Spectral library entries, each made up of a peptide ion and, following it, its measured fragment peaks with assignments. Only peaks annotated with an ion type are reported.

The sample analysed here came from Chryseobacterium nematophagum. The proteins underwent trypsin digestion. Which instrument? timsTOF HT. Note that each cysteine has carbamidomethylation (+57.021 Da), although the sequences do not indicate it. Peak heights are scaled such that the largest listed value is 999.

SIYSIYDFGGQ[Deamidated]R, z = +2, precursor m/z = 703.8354
364.190 / 85 <b3>
418.203 / 110 <y4>
433.208 / 197 <b4-H2O>
451.220 / 75 <b4>
536.310 / 57 <a5>
546.294 / 115 <b5-H2O>
564.304 / 28 <b5>
565.272 / 267 <y5>
603.774 / 38 <y10^2>
680.299 / 207 <y6>
825.347 / 28 <y7-H2O>
843.364 / 999 <y7>
956.446 / 498 <y8>
1025.475 / 36 <y9-H2O>
1043.479 / 473 <y9>
1206.542 / 390 <y10>
Conf.: fairly high, 95%

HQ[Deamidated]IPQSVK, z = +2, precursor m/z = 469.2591
239.113 / 39 <a2>
249.098 / 38 <b2-H2O>
267.109 / 186 <b2>
295.137 / 48 <int. PQS-H2O>
313.149 / 61 <int. PQS>
333.211 / 132 <y3>
362.182 / 233 <b3-H2O>
380.192 / 384 <b3>
412.216 / 40 <int. PQSV>
426.237 / 40 <int. IPQS>
444.246 / 31 <y4-NH3>
460.253 / 31 <precursor-H2O^2>
461.270 / 34 <y4>
477.245 / 56 <b4>
540.312 / 78 <y5-H2O>
558.324 / 622 <y5>
577.308 / 36 <a5>
605.302 / 230 <b5>
653.406 / 45 <y6-H2O>
664.342 / 74 <a6>
671.405 / 385 <y6>
674.326 / 310 <b6-H2O>
692.338 / 225 <b6>
773.395 / 58 <b7-H2O>
782.443 / 57 <y7-H2O>
791.410 / 94 <b7>
800.450 / 382 <y7>
937.510 / 999 <precursor>
Conf.: high, 99%

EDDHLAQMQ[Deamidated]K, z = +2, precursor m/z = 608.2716
332.141 / 21 <b6-H2O^2>
407.195 / 29 <y3>
428.720 / 27 <y7^2>
469.166 / 107 <a4>
479.155 / 68 <b4-H2O>
497.166 / 80 <b4>
543.750 / 78 <y9^2>
592.234 / 93 <b5-H2O>
599.259 / 290 <precursor-H2O^2>
606.290 / 242 <y5>
610.249 / 132 <b5>
663.277 / 58 <b6-H2O>
681.283 / 180 <b6>
719.373 / 156 <y6>
791.332 / 83 <b7-H2O>
809.336 / 101 <b7>
856.428 / 49 <y7>
940.387 / 61 <b8>
971.461 / 146 <y8>
1069.423 / 77 <b9>
1215.533 / 999 <precursor>
Conf.: high, 99%